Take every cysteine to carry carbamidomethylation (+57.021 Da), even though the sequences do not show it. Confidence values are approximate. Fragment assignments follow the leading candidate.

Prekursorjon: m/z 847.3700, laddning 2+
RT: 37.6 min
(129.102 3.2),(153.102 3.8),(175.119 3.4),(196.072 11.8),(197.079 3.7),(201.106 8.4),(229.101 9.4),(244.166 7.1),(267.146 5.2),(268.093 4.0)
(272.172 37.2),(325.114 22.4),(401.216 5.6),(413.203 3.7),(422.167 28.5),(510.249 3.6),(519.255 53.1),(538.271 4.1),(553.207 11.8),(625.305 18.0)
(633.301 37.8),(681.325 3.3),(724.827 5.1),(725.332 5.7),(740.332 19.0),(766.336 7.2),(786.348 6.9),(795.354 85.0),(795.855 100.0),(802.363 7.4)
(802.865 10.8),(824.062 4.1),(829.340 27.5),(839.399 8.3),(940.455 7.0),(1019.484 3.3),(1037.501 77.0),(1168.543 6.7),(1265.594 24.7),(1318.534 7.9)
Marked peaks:
175.119  y_1
201.106  internal-PM-CO
229.101  internal-PM
272.172  y_2
401.216  y_3
413.203  internal-PTVD
510.249  y_9-H2O++
519.255  y_9++
538.271  y_4
625.305  y_5
633.301  y_11++
740.332  y_6
839.399  y_7
940.455  y_8
1019.484  y_9-H2O
1037.501  y_9
1168.543  y_10
1265.594  y_11
Match: (ac)-EQEPMPTVDSHEPR, probability 90%
Mods: acetylation on the N-terminus | Chemical formula: C70H108N20O27S | Cleavages seen: 11 of 13 | Species: Homo sapiens | Measured neutral mass: 1692.725 Da | Order not fixed by the main ion series: E1-E3

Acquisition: The sample under study is from Homo sapiens. Proteolysis: trypsin. Fragmentation method: HCD.